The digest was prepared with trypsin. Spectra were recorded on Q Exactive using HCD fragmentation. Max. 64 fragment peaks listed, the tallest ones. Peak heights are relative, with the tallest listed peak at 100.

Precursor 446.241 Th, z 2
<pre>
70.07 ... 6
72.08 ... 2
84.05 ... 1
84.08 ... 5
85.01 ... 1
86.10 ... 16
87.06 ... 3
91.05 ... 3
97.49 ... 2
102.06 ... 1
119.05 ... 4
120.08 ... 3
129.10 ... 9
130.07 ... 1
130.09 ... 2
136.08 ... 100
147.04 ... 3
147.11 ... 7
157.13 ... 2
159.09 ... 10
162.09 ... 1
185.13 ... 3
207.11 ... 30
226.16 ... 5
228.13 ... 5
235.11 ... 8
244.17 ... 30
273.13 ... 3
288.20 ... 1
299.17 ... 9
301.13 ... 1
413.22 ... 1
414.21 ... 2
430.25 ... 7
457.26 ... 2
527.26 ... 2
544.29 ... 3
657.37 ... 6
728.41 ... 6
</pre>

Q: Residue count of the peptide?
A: The peptide has 7 residues.

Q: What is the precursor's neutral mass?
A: The expression (m/z − 1.00728) × 2 evaluates to 890.467 Da.

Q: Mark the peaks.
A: 136.08 = imm Y, 207.11 = a2, 244.17 = y2, 86.10 = imm L/I, 129.10 = y1-H2O, 235.11 = b2, 147.11 = y1, 657.37 = y5, 728.41 = y6, 70.07 = imm P, 84.08 = imm K-NH3, 226.16 = y2-H2O, 544.29 = y4, 185.13 = int(AI), 273.13 = int(HY-CO), 130.09 = y1-NH3, 157.13 = int(AI-CO), 527.26 = y4-NH3, 414.21 = int(IHY), 301.13 = int(HY)

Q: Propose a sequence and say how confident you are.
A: YAIHYPK
ID confidence: very strong

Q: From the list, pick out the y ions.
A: y1, y2, y4, y5 and y6.